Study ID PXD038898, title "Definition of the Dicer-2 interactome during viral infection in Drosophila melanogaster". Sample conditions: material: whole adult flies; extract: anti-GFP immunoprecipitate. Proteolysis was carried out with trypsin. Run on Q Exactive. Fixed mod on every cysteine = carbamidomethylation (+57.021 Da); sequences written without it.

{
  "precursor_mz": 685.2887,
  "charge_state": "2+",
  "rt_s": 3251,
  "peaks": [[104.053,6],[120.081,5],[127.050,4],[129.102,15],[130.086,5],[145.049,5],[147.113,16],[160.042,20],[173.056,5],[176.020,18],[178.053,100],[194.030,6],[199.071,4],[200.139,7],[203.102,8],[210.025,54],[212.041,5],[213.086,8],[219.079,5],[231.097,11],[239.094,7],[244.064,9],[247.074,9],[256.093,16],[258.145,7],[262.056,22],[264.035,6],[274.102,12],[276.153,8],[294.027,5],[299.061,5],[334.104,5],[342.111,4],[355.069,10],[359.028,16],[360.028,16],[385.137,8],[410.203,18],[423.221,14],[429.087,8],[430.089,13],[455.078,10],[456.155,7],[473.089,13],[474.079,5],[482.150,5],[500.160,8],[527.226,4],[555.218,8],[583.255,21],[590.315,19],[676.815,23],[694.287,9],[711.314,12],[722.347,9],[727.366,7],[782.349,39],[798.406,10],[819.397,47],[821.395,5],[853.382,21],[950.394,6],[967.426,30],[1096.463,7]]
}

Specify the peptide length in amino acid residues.
12 residues long.

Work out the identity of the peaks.
147.11 -> y(1), 276.15 -> y(2), 423.22 -> y(3), 583.26 -> y(4), 711.31 -> y(5), 782.35 -> y(6), 853.38 -> y(7), 967.43 -> y(8), 1096.46 -> y(9), 173.06 -> b(2), 274.10 -> b(3), 129.10 -> y(1)-H2O, 130.09 -> y(1)-NH3, 258.15 -> y(2)-H2O, 694.29 -> y(5)-NH3, 950.39 -> y(8)-NH3, 256.09 -> b(3)-H2O, 385.14 -> b(4)-H2O, 500.16 -> b(5)-NH3, 120.08 -> F immonium

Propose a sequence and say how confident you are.
GDTENAAQCFEK (prob. 99%)

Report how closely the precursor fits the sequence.
With a calculated m/z of 685.2881, the error comes to +0.9 ppm.

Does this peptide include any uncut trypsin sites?
There are none.

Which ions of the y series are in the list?
y1, y2, y3, y4, y5, y6, y7, y8 and y9.

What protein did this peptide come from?
Ctr9, isoform A (Ctr9, Q7K0X3), residues 355 to 366.